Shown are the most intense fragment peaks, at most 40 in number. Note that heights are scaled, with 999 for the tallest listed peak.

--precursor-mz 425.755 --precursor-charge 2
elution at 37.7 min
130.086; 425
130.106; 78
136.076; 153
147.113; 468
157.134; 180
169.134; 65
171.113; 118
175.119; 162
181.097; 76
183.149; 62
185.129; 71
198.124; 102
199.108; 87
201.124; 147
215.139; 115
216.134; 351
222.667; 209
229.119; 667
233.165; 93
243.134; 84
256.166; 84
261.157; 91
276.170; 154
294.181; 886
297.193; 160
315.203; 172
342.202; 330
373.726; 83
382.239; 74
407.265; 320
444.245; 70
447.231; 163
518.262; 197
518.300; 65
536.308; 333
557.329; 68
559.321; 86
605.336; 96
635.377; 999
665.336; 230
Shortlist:
1. SKVEIFK: firm
Calculated mass: 849.4960 Da
Cleavages seen: 6 of 6
Protein's organism: Cajanus cajan
Neutral mass: 849.495 Da
Residues whose order the peaks leave open: none
Marked peaks:
| m/z | ion |
|---|---|
| 130.086 | y1-NH3 |
| 147.113 | y1 |
| 198.124 | b2-H2O |
| 199.108 | b2-NH3 |
| 201.124 | internal VE-CO |
| 215.139 | internal EI-CO |
| 216.134 | b2 |
| 229.119 | internal VE |
| 233.165 | internal IF-CO |
| 243.134 | internal EI |
| 261.157 | internal IF |
| 276.170 | y2-H2O |
| 294.181 | y2 |
| 297.193 | b3-H2O |
| 315.203 | b3 |
| 342.202 | internal VEI |
| 373.726 | y6-NH3^2 |
| 382.239 | y6^2 |
| 407.265 | y3 |
| 444.245 | b4 |
| 518.300 | y4-H2O |
| 536.308 | y4 |
| 557.329 | b5 |
| 635.377 | y5 |

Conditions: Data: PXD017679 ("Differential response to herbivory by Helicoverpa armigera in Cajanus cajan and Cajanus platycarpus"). The material is from Cajanus cajan. Enzymatic digestion was performed using trypsin. MS used: Q Exactive HF.